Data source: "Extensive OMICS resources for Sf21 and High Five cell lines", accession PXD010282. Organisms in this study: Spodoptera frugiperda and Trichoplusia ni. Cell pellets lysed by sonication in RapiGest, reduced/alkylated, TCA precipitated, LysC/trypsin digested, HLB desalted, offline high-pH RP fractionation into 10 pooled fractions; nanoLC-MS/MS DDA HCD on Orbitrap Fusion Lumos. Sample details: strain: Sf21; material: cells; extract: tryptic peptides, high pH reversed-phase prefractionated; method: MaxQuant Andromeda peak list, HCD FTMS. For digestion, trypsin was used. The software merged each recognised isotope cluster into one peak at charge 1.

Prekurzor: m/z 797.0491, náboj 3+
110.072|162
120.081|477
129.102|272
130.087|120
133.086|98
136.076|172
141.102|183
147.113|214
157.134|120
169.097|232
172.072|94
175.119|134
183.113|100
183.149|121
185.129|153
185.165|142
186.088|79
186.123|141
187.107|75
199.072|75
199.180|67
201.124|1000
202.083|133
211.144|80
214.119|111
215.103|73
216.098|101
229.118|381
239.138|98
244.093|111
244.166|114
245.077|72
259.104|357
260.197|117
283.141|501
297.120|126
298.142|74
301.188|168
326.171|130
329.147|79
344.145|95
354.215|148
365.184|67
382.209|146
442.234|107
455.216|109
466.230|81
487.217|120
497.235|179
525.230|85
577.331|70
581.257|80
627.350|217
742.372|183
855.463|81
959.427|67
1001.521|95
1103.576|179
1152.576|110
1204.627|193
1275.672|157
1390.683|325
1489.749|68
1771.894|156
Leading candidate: DLSNGMPANVDATTFIDHTEIK
Match confidence: almost certain
Calculated mass: 2388.1267 Da | Mass error: -0.5 ppm | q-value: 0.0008 | Neutral mass: 2388.125 Da
Annotated peaks:
110.072|162 immonium H
120.081|477 immonium F
129.102|272 y1-H2O
130.087|120 y1-NH3
133.086|98 unassigned
136.076|172 unassigned
141.102|183 internal PA-CO
147.113|214 y1
157.134|120 unassigned
169.097|232 internal PA
172.072|94 internal NG
175.119|134 unassigned
183.113|100 unassigned
183.149|121 unassigned
185.129|153 unassigned
185.165|142 unassigned
186.088|79 internal AN
186.123|141 internal NV-CO
187.107|75 internal VD-CO
199.072|75 unassigned
199.180|67 unassigned
201.124|1000 a2
202.083|133 internal SN
211.144|80 unassigned
214.119|111 internal NV
215.103|73 internal VD
216.098|101 unassigned
229.118|381 b2
239.138|98 unassigned
244.093|111 unassigned
244.166|114 unassigned
245.077|72 unassigned
259.104|357 internal SNG
260.197|117 y2
283.141|501 internal PAN
297.120|126 unassigned
298.142|74 b3-H2O
301.188|168 unassigned
326.171|130 unassigned
329.147|79 internal NVD
344.145|95 unassigned
354.215|148 unassigned
365.184|67 unassigned
382.209|146 internal PANV
442.234|107 unassigned
455.216|109 unassigned
466.230|81 unassigned
487.217|120 b5
497.235|179 internal PANVD
525.230|85 unassigned
577.331|70 unassigned
581.257|80 unassigned
627.350|217 y5
742.372|183 y6
855.463|81 y7
959.427|67 unassigned
1001.521|95 unassigned
1103.576|179 y9
1152.576|110 unassigned
1204.627|193 y10
1275.672|157 y11
1390.683|325 y12
1489.749|68 y13
1771.894|156 y16